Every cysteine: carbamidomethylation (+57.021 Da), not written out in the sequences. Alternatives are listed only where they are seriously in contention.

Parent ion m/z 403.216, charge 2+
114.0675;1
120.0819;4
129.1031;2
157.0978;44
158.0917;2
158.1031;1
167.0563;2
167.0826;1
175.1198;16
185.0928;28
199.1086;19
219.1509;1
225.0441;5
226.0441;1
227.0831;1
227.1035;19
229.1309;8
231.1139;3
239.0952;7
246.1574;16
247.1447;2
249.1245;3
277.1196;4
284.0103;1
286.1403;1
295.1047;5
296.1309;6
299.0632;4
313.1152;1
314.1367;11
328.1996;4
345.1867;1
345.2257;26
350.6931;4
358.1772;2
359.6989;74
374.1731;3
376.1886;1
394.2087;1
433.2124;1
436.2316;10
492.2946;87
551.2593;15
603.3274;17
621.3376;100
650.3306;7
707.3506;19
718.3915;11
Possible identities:
1. SPEFVAR (0.99)
Monoisotopic mass: 804.4130 Da
Taxon: Homo sapiens
Neutral mass: 804.417 Da
Order not shown by the fragments: none
Peak assignments:
imm(F): 120.0819
a2: 157.0978
y1-17: 158.0917
a2 M+1: 158.1031
b2-18: 167.0826
y1: 175.1198
b2: 185.0928
internal PE-28: 199.1086
internal FV-28: 219.1509
internal PE: 227.1035
y2-17: 229.1309
y2: 246.1574
internal FV: 247.1447
internal EF-28: 249.1245
internal EF: 277.1196
a3: 286.1403
b3: 314.1367
y3-17: 328.1996
y3: 345.2257
y6-18^2+: 350.6931
internal EFV-18: 358.1772
y6^2+: 359.6989
internal PEF: 374.1731
internal EFV: 376.1886
parent-18^2+: 394.2087
y4: 492.2946
y5-18: 603.3274
y5: 621.3376
y6: 718.3915

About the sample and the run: organism=Homo sapiens. The spectra were recorded with HCD fragmentation.